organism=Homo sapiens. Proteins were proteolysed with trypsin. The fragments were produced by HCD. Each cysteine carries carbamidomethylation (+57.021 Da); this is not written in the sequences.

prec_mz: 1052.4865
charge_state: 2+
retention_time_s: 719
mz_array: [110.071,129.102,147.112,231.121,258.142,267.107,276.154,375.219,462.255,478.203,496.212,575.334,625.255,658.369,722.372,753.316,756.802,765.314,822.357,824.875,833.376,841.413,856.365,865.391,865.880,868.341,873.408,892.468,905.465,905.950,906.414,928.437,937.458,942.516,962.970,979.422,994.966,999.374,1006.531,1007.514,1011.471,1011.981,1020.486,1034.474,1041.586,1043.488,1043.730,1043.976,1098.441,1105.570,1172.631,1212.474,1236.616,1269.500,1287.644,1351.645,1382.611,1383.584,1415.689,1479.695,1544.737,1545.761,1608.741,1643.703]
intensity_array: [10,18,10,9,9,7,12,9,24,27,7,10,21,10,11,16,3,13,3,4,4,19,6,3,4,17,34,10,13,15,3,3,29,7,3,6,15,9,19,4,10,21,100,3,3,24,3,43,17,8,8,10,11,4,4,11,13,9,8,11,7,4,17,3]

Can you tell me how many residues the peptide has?
Peptide length = 18 residues.

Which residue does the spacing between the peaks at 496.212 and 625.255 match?
The difference is 129.043, which corresponds to glutamate (E), residue mass 129.043.

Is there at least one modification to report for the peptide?
Yes, list oxidation on M13.

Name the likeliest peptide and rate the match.
#1 DDKHEQDMVNGIM[+15.9949]LSVEK (secure, 99%)

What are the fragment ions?
147.112 y1, 276.154 y2, 375.219 y3, 462.255 y4, 575.334 y5, 722.372 y6, 892.468 y8, 1006.531 y9, 1105.570 y10, 1236.616 y11, 1351.645 y12, 1479.695 y13, 1608.741 y14, 873.408 y15²⁺, 937.458 y16²⁺, 994.966 y17²⁺, 496.212 b4, 625.255 b5, 753.316 b6, 868.341 b7, 999.374 b8, 1098.441 b9, 1212.474 b10, 1269.500 b11, 1382.611 b12, 765.314 b13²⁺, 865.391 b15²⁺, 979.422 b17²⁺, 129.102 y1-H2O, 258.142 y2-H2O, 658.369 y6-CH4SO, 942.516 y9-CH4SO, 1041.586 y10-CH4SO, 1172.631 y11-CH4SO, 1287.644 y12-CH4SO, 928.437 y16-H2O²⁺, 962.970 y17-CH4SO²⁺, 478.203 b4-H2O, 756.802 b13-NH3²⁺, 856.365 b15-H2O²⁺, 906.414 b16-NH3²⁺, 1020.486 parent-CH4SO²⁺, 1043.488 parent-H2O²⁺, 1043.976 parent-NH3²⁺, 267.107 HE internal, 110.071 imm. H

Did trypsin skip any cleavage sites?
The enzyme failed to cut after K3, giving a count of 1.